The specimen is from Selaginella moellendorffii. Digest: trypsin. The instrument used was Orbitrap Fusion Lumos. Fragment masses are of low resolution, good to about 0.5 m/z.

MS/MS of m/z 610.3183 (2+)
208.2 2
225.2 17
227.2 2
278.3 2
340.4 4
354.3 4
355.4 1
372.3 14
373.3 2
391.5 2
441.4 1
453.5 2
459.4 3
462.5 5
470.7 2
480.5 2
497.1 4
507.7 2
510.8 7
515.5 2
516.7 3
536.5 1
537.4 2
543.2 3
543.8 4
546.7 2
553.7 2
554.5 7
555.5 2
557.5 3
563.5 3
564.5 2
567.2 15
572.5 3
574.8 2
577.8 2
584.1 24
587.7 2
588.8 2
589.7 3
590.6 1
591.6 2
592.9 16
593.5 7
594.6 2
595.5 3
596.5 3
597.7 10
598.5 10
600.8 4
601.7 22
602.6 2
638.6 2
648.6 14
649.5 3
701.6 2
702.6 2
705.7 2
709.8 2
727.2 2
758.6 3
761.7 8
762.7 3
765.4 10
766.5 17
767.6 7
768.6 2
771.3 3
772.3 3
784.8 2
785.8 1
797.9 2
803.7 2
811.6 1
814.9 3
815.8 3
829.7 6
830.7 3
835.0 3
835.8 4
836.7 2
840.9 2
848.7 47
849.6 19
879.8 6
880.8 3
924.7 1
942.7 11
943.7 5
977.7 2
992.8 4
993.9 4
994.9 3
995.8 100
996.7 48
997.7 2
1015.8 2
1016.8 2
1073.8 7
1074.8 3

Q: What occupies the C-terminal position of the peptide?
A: Lysine (K).

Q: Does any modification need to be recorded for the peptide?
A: Negative.

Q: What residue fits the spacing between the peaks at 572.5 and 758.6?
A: Peak-to-peak difference 186.1; matches tryptophan (W), residue mass 186.1.

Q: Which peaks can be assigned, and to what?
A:
278.3  y2 +MK
462.5  y4 +AL
648.6  y5 +W
761.7  y6 +I
848.7  y7 +S
995.8  y8 +F
567.2  y9++ +H
225.2  b2 +SH
372.3  b3 +F
459.4  b4 +S
572.5  b5 +I
758.6  b6 +W
829.7  b7 +A
942.7  b8 +L
1073.8  b9 +M
354.3  b3-H2O
554.5  b5-H2O
601.7  precursor-H2O++
555.5  b5-H2O 13C
649.5  y5 13C
762.7  y6 13C
849.6  y7 13C
943.7  b8 13C
996.7  y8 13C
1074.8  b9 13C

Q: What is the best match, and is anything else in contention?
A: SHFSIWALMK
Conf.: near certain
Runners-up: n/a

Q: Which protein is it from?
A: Alpha-galactosidase (SELMODRAFT_83268, D8R2L4), residues 258 to 267 (other genes whose proteins hold it: 1).